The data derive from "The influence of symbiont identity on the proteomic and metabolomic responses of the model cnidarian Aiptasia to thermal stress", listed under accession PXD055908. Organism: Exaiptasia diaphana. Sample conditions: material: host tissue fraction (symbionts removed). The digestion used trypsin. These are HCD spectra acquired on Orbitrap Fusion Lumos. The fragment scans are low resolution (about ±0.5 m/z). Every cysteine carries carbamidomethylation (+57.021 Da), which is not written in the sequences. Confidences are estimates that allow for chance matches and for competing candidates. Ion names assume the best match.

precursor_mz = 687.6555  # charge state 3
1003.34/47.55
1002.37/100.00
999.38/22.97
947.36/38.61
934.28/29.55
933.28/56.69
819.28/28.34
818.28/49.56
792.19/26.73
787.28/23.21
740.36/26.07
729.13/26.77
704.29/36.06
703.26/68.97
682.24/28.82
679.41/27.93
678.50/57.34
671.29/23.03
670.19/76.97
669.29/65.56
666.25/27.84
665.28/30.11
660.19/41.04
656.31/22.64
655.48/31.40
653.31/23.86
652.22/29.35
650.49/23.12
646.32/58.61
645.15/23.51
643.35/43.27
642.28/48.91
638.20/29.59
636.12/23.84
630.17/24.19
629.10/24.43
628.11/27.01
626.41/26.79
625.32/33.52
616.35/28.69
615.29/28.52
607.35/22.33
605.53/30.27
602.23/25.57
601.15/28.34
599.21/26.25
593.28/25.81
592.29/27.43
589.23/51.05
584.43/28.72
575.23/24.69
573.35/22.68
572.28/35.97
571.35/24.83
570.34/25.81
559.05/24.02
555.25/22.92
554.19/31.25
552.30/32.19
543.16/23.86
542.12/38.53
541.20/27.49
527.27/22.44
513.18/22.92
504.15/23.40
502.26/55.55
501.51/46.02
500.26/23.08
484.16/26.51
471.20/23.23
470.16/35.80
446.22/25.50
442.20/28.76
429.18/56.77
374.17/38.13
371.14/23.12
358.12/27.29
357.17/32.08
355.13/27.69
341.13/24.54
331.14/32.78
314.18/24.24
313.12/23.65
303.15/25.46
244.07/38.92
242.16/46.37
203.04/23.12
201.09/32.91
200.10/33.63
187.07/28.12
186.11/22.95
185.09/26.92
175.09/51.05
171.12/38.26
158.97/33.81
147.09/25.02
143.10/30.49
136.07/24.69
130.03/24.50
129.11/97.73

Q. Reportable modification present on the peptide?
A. No, there is none to report.

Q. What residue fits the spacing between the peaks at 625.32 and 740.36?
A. The gap comes to 115.04. The residue that fits is aspartate (D), residue mass 115.03.

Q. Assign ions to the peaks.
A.
y1: 175.09
y2: 303.15
y3: 374.17
y4: 502.26
y5: 589.23
y6: 646.32
y7: 703.26
y8: 818.28
y9: 933.28
b2: 242.16
b3: 341.13
b3^2: 171.12
b6: 625.32
b7: 740.36
b10: 999.38
b10^2: 500.26
b6-H2O: 607.35
b6^2 or a3: 313.12
y7 isotope: 704.29
y8 isotope: 819.28
y9 isotope: 934.28

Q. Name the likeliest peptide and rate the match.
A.
1) LKVNVADSDGEDDGGSQAQR (0.99)

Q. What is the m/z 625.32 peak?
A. Assignment for m/z 625.32: b6, i.e. the first 6 residues (LKVNVA), charge 1+.

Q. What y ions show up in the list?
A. y1, y2, y3, y4, y5, y6, y7, y8 and y9.

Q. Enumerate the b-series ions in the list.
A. b2, b3, b6, b7 and b10.